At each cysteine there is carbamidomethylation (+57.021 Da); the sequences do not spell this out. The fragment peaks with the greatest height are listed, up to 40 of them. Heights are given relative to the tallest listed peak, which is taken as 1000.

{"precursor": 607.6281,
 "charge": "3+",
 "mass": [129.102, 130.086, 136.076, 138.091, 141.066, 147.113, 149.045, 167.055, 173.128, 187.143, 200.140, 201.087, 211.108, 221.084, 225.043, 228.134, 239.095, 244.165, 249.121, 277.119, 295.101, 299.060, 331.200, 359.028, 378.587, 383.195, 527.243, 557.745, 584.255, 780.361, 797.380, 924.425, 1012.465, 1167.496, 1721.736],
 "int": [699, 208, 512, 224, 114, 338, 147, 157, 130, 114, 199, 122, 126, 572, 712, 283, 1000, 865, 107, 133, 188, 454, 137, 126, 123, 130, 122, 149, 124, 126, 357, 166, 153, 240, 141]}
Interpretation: LNAELIDEHYYESPK (fairly confident)
Elemental formula: C82H121N19O28
Precursor mass error: -0.2 ppm
Share of listed intensity explained: 44%
Cleavages seen: 5 of 14
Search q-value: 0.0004
Organism: Flavobacterium johnsoniae
What each peak is:
- y1 +K, 147.113
- y2 +P, 244.165
- y3 +S, 331.200
- y9, 1167.496
- y9^2+, 584.255
- y13^2+, 797.380
- b2 +LN, 228.134
- y1-H2O, 129.102
- y1-NH3, 130.086
- b2-NH3, 211.108
- b13-H2O^2+, 780.361
- a2, 200.140
- imm(Y), 136.076

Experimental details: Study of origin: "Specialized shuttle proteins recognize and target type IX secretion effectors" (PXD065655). Species of origin: Flavobacterium johnsoniae. Recorded for this sample: strain: CJ1827 (streptomycin-resistant derivative of ATCC 17061); material: cell lysate; medium: Casitone Yeast Extract (CYE); extract: anti-GFP co-immunoprecipitation after DSSO cross-linking. Digestion protease: trypsin. These spectra were measured on Q Exactive Plus. Fragment m/z values are singly charged equivalents where a charge could be assigned, and as recorded otherwise.